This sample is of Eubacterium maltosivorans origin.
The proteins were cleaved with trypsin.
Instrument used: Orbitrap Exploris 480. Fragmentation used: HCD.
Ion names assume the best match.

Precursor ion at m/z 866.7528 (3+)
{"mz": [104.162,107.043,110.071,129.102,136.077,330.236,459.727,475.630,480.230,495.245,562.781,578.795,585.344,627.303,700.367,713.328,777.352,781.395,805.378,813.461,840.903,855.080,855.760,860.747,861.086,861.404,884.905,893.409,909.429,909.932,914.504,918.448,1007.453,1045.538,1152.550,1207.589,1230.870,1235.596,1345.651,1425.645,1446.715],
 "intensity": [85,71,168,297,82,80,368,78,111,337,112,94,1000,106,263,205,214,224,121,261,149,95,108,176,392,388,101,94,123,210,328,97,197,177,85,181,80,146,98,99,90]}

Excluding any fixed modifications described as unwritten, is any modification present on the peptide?
No.

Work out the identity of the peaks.
ion	m/z
y5	585.344
y6	700.367
y7	813.461
y8	914.504
y9	1045.538
y12	1345.651
y13	1446.715
y14++	805.378
y15++	840.903
y16++	909.429
y22++	1235.596
b4	480.230
b7	781.395
b8	918.448
b8++	459.727
b9++	495.245
b10	1152.550
b11++	627.303
b13	1425.645
b13++	713.328
b14++	777.352
b16++	893.409
b18++	1007.453
y1-H2O	129.102
y10-NH3++	578.795
parent-H2O+++	860.747
parent-NH3+++	861.086
immonium H	110.071
immonium Y	136.077
y16++ iso1	909.932

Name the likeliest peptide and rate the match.
KGYMTTVHAYTGDQMTLDGPQRK, secure

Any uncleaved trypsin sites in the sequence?
Uncut after K1 and R22; total 2.

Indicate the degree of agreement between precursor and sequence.
Theory gives m/z 866.7528; the error is then 0.0 ppm.